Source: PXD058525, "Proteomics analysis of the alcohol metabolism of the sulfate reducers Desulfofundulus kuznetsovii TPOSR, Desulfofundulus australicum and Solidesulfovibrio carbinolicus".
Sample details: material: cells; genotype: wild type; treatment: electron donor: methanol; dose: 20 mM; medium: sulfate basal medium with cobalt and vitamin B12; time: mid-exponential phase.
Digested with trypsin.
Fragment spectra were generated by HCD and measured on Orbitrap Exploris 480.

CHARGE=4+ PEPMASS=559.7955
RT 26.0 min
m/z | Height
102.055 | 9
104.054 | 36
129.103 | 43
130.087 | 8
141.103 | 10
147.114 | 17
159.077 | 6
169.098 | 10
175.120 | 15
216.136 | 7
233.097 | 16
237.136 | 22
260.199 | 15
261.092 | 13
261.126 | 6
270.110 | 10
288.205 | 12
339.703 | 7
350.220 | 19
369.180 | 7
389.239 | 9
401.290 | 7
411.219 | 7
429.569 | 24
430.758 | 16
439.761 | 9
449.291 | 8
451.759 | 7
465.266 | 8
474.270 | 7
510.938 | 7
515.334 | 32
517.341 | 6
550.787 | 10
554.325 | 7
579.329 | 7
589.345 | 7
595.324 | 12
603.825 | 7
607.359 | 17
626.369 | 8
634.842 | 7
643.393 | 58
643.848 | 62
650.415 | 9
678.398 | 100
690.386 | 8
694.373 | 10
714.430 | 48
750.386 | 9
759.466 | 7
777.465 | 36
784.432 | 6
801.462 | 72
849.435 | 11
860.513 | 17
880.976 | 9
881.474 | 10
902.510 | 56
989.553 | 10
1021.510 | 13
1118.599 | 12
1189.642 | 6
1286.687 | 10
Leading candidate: MESKPYLTPAEETELKEIK
Estimated probability: 99%
Not ruled out: none
Modifications: none
Calculated monoisotopic mass: 2235.1345 Da
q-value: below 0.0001
Source protein: DUF465 domain-containing protein (C3Y92_10465, A0A4P6HLP8)
Stretches of unproven order: M1-E2, S3-K4, P5-L7, E14-L15
Ion assignments: y(1) = 147.114 | y(2) = 260.199 | y(3) = 389.239 | y(4) = 517.341 | y(6) = 759.466 | y(7) = 860.513 | y(7)^2 = 430.758 | y(8) = 989.553 | y(9) = 1118.599 | y(10) = 1189.642 | y(10)^2 = 595.324 | y(11) = 1286.687 | y(11)^2 = 643.848 | y(11)^3 = 429.569 | y(12)^2 = 694.373 | y(15)^2 = 880.976 | b(2) = 261.092 | y(1)-H2O = 129.103 | y(1)-NH3 = 130.087 | y(11)-H2O^2 = 634.842 | b(10)-H2O^2 = 550.787 | a(2) = 233.097 | imm E = 102.055 | imm M = 104.054 | y(15)^2 13C = 881.474
Apparently also in the isolation window: VHIVTGAVTSAQNIIR (3+), giving y(1) = 175.120 | b(2) = 237.136 | y(2) = 288.205 | b(3) = 350.220 | y(3) = 401.290 | b(4) = 449.291 | y(4) = 515.334 | b(6) = 607.359 | y(5) = 643.393 | b(7) = 678.398 | y(6) = 714.430 | b(8) = 777.465 | y(7) = 801.462 | y(8) = 902.510